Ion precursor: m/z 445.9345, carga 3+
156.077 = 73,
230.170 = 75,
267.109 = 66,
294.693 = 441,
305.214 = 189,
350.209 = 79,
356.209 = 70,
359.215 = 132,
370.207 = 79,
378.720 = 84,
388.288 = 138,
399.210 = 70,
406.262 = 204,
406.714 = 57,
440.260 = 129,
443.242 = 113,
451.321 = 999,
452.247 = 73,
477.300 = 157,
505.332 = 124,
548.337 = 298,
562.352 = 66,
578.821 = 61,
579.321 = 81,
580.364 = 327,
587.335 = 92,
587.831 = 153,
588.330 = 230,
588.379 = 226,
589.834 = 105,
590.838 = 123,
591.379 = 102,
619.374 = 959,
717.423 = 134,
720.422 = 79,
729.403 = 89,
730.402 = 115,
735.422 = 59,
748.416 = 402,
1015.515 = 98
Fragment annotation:
EH internal	267.109
y(2) 2+	294.693
intact tag	305.214
y(3)-H2O 2+	350.209
y(3) 2+	359.215
b(1)	406.262
precursor-NH3 3+	440.260
b(6) 2+	443.242
y(1)	451.321
b(2)	477.300
b(3)	548.337
y(2)	588.379
a(4)	591.379
b(4)	619.374
y(3)	717.423
a(5)	720.422
b(5)-H2O	730.402
b(5)	748.416
Best candidate: [TMTpro]-TAAAEHK[TMTpro], probability 99%
Molecular formula: C46[13C]14H100N12[15N]4O17
Precursor error: +1.0 ppm
Intensity explained: 67%
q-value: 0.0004
Peptide ends: one end was not made by the enzyme
Order not fixed by the main ion series: none

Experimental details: Origin (species): Mus musculus. Experimental condition: extract: streptavidin-enriched biotinylated proteins; fraction: fraction 5. Digestion of the proteins employed trypsin. Spectra were acquired by HCD fragmentation.